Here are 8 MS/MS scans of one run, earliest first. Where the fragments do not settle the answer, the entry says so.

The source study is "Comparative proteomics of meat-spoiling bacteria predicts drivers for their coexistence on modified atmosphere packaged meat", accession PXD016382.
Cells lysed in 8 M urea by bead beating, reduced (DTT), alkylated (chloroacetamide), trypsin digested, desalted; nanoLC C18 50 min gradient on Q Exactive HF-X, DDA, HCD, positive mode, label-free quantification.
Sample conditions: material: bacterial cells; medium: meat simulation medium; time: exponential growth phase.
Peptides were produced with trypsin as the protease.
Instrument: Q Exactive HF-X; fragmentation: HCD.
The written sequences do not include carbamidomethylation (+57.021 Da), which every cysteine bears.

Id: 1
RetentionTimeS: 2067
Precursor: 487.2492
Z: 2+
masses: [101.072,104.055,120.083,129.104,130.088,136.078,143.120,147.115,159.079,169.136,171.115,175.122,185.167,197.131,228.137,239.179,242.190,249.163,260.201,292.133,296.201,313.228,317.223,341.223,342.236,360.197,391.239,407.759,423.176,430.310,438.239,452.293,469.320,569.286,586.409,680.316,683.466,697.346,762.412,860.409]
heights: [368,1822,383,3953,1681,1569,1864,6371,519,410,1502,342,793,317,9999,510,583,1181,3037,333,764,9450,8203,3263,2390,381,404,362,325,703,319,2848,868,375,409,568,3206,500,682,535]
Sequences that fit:
1) LYQMYQK, secure
Elemental formula: C45H68N10O12S
Mass error: +10.2 ppm
Cleavages seen: 5 of 6
From protein: GNAT family N-acetyltransferase (RAK27_01375, A0AAW9JYM9)
Location: 167-173
Protein's organism: Carnobacterium maltaromaticum
Ion assignments:
- y1, 147.115
- y3, 438.239
- y4, 569.286
- y5, 697.346
- y6, 860.409
- y1-H2O, 129.104
- y1-NH3, 130.088
- y5-NH3, 680.316
- a2, 249.163
- YQM internal, 423.176
- immonium Q, 101.072
- immonium M, 104.055
- immonium Y, 136.078

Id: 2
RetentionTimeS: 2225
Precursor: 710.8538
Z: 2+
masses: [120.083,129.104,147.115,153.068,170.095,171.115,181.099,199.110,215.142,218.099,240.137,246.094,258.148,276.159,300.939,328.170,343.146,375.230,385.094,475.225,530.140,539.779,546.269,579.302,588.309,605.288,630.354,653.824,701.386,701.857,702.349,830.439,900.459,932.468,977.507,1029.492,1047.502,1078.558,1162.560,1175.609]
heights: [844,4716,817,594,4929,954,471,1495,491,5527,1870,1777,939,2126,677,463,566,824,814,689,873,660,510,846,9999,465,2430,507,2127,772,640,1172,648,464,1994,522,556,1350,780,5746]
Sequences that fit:
1) NMPTFEAPKEEK, secure
Elemental formula: C62H97N15O21S
Mass error: +15.9 ppm
Cleavages seen: 9 of 11
From protein: Tyrosine--tRNA ligase (tyrS, A0AAW9JQI6)
Location: 341-352
Protein's organism: Carnobacterium maltaromaticum
Ion assignments:
- y1, 147.115
- y2, 276.159
- y5, 630.354
- y6, 701.386
- y7, 830.439
- y8, 977.507
- y9, 1078.558
- y9²⁺, 539.779
- y10, 1175.609
- y10²⁺, 588.309
- y11²⁺, 653.824
- b2, 246.094
- b3, 343.146
- y1-H2O, 129.104
- y2-H2O, 258.148
- y10-H2O²⁺, 579.302
- a2, 218.099
- PT-CO internal, 171.115
- PT-H2O internal, 181.099
- PT internal, 199.110
- PTFE internal, 475.225
- immonium F, 120.083

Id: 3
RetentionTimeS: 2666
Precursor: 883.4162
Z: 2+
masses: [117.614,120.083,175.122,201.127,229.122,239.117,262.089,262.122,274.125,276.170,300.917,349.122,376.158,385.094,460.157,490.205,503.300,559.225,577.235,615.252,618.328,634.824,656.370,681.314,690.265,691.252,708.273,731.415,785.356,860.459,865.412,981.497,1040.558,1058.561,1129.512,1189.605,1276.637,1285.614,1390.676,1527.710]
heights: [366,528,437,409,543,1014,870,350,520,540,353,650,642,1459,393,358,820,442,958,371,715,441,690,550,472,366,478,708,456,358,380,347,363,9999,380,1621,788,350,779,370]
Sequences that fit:
1) VEM[Oxidation]NSMPTELDQVTR, probable
Elemental formula: C71H120N20O28S2
Mass error: +8.8 ppm
Cleavages seen: 11 of 14
Ion assignments:
- y1, 175.122
- y2, 276.170
- y4, 503.300
- y5, 618.328
- y6, 731.415
- y7, 860.459
- y9, 1058.561
- y10, 1189.605
- y11, 1276.637
- y12, 1390.676
- b2, 229.122
- b3, 376.158
- b4, 490.205
- b5, 577.235
- b6, 708.273
- y9-H2O, 1040.558
- b5-H2O, 559.225
- b6-H2O, 690.265
- b6-NH3, 691.252
- b14-CH4SO, 1527.710
- a2, 201.127
- M[Oxidation]N internal, 262.089
- M[Oxidation]NS internal, 349.122

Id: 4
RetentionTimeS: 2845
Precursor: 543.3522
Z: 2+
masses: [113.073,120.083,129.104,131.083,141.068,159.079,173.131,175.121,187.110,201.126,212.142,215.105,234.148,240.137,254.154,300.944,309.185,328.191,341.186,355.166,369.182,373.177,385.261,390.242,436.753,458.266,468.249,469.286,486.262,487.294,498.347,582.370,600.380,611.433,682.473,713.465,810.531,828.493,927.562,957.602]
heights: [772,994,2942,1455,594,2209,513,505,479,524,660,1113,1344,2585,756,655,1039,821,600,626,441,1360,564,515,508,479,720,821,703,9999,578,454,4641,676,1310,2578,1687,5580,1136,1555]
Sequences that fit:
1) KFQAILPLR, probable
Elemental formula: C52H88N14O11
Mass error: +13.0 ppm
Cleavages seen: 7 of 8
Ion assignments:
- y1, 175.121
- y3, 385.261
- y4, 498.347
- y5, 611.433
- y6, 682.473
- y7, 810.531
- y8, 957.602
- immonium F, 120.083
Another precursor seems to contribute: GTVDILPGVSK, 2+, precursor 543.32. Ions: b2 159.079, y2 234.148, b4 373.177, y4 390.242, b5 486.262, y5 487.294, y6 600.380, y7 713.465, y8 828.493, y9 927.562

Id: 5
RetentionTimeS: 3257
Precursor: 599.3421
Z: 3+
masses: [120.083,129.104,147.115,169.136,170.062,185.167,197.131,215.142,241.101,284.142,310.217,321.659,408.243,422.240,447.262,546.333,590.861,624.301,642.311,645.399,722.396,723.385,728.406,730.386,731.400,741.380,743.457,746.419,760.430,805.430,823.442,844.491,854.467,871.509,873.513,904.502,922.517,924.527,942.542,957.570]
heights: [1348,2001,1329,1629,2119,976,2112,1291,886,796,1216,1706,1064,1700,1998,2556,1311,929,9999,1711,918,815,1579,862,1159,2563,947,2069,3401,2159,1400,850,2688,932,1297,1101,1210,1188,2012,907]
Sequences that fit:
1) ELKDFLPVIVPCTHK, probable
Elemental formula: C83H134N20O22S
Mass error: +19.0 ppm
Cleavages seen: 6 of 14
From protein: ROK family protein (RAK27_10315, A0AAW9K737)
Location: 257-271
Protein's organism: Carnobacterium maltaromaticum
Ion assignments:
- y1, 147.115
- y5, 642.311
- y5²⁺, 321.659
- y6, 741.380
- y7, 854.467
- b6, 746.419
- b7²⁺, 422.240
- b8, 942.542
- y1-H2O, 129.104
- y5-H2O, 624.301
- b6-H2O, 728.406
- b8-H2O, 924.527
- a2, 215.142
- PV-CO internal, 169.136
- PV internal, 197.131
- LPV internal, 310.217
- immonium F, 120.083
Another precursor seems to contribute: VVTHDGITVLDVVSNVK, 3+, precursor 599.01. Ions: y4 447.262, y5 546.333, y6 645.399, b7 722.396, y7 760.430, b8 823.442, y8 873.513, b9 922.517

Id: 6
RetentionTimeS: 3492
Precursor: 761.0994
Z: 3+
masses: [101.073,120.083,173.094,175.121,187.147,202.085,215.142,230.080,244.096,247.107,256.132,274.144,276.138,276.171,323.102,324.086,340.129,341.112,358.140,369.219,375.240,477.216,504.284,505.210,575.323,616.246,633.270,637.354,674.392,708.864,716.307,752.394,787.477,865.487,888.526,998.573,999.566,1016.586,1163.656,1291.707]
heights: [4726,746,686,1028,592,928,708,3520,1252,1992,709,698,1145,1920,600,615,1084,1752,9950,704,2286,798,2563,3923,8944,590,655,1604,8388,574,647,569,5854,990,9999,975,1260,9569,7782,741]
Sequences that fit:
1) TATILVGETEIGYLGQIHPLR, uncertain
Ion assignments:
- y1, 175.121
- b2, 173.094
- b3, 274.144
- b3-H2O, 256.132
- b4-H2O, 369.219

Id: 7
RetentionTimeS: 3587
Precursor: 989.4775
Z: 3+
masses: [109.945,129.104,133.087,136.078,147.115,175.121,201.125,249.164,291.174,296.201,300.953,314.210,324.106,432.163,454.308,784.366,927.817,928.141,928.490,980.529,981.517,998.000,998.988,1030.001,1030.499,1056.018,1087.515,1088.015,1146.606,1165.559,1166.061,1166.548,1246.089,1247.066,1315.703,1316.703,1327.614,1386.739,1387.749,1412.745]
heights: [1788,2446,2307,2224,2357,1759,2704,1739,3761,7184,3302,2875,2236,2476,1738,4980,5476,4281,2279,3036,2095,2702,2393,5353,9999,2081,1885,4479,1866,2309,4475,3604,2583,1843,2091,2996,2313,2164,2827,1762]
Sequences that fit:
1) ISLYCGVDPTGDSM[Oxidation]HIGHLIPFMMMK, probable
Elemental formula: C130H204N32O37S5
Mass error: +14.8 ppm
Cleavages seen: 7 of 25
Ion assignments:
- y1, 147.115
- y6, 784.366
- y18²⁺, 1030.001
- y19²⁺, 1087.515
- y21²⁺, 1165.559
- b2, 201.125
- b3, 314.210
- y1-H2O, 129.104
- y18-CH4SO²⁺, 998.000
- b3-H2O, 296.201
- CGVD internal, 432.163
- immonium Y, 136.078
- y18²⁺ M+1, 1030.499
- y19²⁺ M+1, 1088.015
- y21²⁺ M+1, 1166.061

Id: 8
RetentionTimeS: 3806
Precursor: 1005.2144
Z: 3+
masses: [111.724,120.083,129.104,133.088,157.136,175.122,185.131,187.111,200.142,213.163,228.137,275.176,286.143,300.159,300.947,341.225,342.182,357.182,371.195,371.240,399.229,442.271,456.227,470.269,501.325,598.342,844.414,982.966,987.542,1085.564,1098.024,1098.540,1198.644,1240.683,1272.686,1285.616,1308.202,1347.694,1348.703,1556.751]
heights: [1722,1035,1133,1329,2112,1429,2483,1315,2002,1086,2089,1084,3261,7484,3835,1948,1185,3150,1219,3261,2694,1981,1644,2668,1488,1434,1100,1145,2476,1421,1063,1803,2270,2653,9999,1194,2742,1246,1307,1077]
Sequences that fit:
1) LADVAPTMLDLLGVEKPVEM[Oxidation]TGESLIQK, uncertain
Ion assignments:
- y2, 275.176
- y12, 1347.694
- y23²⁺, 1272.686
- y24²⁺, 1308.202
- b2, 185.131
- b3, 300.159
- b4, 399.229
- b5, 470.269
- y1-H2O, 129.104
- y23-CH4SO²⁺, 1240.683
- b19-H2O²⁺, 987.542
- a2, 157.136
- a5, 442.271
- ADV internal, 286.143
- ADVA internal, 357.182
- y12 M+1, 1348.703